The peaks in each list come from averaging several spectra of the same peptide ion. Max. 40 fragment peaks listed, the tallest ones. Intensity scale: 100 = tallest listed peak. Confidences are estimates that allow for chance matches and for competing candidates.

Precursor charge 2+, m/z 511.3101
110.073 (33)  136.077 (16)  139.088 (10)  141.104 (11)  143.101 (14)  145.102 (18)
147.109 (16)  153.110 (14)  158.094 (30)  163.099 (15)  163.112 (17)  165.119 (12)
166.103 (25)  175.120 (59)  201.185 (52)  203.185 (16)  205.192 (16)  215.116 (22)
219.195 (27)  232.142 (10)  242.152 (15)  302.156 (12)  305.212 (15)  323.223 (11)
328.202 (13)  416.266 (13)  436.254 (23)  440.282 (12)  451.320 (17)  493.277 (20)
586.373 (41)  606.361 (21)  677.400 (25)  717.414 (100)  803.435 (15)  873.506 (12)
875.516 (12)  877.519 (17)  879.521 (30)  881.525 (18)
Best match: [iTRAQ8plex]-MGLALGR (prob. 99%)
Modified residues: an iTRAQ 8-plex tag on the N-terminus; Elemental formula: C37[13C]7H80N13[15N]O11S; Theoretical neutral mass: 1020.6057 Da; Source protein: Elongation factor G (fusA, P0A6M8)
Interpreted peaks: [(175.12, "y1"), (586.37, "y6"), (158.09, "y1-NH3"), (677.40, "b4"), (436.25, "b1"), (215.12, "y2-NH3"), (606.36, "b3"), (493.28, "b2"), (242.15, "internal GLA"), (305.21, "tag ion"), (328.20, "y3-NH3"), (416.27, "y4"), (232.14, "y2")]

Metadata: Sample species: Escherichia coli. Fragmentation type: HCD.